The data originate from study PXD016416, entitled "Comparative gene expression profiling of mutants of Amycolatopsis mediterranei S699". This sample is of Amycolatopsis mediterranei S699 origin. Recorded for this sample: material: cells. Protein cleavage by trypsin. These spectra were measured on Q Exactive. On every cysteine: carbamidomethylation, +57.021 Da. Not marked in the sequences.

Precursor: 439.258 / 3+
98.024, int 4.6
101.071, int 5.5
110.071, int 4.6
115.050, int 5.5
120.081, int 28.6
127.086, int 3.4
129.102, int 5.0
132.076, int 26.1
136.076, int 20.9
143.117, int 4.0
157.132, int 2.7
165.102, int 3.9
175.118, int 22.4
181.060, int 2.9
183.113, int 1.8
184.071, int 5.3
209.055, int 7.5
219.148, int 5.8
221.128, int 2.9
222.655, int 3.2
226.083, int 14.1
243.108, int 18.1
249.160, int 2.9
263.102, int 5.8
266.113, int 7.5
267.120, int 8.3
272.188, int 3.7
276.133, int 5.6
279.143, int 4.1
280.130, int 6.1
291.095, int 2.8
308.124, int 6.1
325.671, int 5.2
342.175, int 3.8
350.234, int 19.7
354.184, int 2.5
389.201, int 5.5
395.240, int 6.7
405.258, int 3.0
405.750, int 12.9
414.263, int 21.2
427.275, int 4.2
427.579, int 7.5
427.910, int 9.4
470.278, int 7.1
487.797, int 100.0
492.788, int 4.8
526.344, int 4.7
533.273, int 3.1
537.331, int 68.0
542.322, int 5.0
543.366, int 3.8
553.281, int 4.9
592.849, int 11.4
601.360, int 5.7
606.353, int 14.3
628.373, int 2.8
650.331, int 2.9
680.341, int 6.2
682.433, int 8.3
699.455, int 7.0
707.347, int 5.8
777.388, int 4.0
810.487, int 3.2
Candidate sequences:
* NQVFQGVVIRR | 0.99
PTMs: none; Molecular formula: C58H98N20O15; Bond coverage: 8 of 10; From protein: Large ribosomal subunit protein bL19 (rplS, A0A9R0U7B2); Location: 39-49; Organism: Amycolatopsis mediterranei; Precursor neutral mass: 1314.752 Da; Stretches of unproven order: G6-V7, I9-R10
Peaks accounted for: imm(Q) = 101.071, imm(F) = 120.081, y1 = 175.118, y3++ = 222.655, b2-NH3 = 226.083, b2 = 243.108, y4++ = 272.188, int(FQ) = 276.133, b3 = 342.175, y6++ = 350.234, y7-NH3++ = 405.750, y7++ = 414.263, y3-NH3 = 427.275, y8++ = 487.797, y4-NH3 = 526.344, y9++ = 537.331, y4 = 543.366, y10-NH3++ = 592.849, y10++ = 601.360, y6-NH3 = 682.433, y6 = 699.455, y7-NH3 = 810.487